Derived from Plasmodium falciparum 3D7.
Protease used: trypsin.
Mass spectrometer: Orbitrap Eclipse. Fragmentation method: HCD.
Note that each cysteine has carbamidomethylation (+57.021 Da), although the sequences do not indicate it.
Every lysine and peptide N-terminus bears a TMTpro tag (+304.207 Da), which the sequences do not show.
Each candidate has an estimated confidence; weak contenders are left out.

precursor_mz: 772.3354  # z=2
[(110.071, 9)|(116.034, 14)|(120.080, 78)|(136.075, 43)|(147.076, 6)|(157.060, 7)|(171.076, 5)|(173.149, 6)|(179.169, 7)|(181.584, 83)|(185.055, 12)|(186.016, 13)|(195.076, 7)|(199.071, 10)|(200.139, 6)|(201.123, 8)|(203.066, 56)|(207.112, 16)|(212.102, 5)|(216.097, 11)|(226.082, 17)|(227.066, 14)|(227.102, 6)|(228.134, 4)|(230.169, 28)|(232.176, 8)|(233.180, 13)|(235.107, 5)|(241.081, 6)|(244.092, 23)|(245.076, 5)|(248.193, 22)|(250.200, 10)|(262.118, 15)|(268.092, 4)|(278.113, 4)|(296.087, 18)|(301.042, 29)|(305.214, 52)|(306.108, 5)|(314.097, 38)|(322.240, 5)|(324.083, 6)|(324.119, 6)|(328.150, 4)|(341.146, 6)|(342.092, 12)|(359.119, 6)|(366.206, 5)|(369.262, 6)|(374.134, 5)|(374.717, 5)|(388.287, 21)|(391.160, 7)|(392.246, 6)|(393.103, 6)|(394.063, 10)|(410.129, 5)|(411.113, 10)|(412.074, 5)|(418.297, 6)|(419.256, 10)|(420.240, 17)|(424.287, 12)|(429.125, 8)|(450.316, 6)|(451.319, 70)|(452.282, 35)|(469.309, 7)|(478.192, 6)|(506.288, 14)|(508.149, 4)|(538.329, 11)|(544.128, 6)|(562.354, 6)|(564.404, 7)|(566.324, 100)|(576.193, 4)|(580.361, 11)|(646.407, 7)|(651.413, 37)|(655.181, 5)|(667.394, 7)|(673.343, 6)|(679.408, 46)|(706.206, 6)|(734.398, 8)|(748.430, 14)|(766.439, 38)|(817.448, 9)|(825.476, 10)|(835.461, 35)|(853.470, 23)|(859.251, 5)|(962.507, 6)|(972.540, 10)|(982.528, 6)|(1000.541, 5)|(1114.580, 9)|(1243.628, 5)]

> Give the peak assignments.
186.016: y1 +S[Phospho] | 301.042: y2 +D | 544.128: y4 +NE | 452.282: b1 +F | 566.324: b2 +N | 679.408: b3 +I | 766.439: b4 +S | 853.470: b5 +S | 1000.541: b6 +F | 1114.580: b7 +N | 1243.628: b8 +E | 203.066: y2-H3PO4 | 412.074: y3-H2O | 748.430: b4-H2O | 835.461: b5-H2O | 982.528: b6-H2O | 424.287: a1 | 538.329: a2 | 651.413: a3 | 825.476: a5 | 972.540: a6 | 359.119: int NED | 391.160: int FNE | 478.192: int SFNE | 120.080: imm. F | 305.214: whole tag

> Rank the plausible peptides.
FNISSFNEDS[Phospho]
Posterior probability: 0.99

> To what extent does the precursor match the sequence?
The calculated m/z is 772.3355, so the error is -0.1 ppm.

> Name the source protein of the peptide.
THUMP domain-containing protein (PF3D7_1249100, Q8I4U3), residues 383 to 392.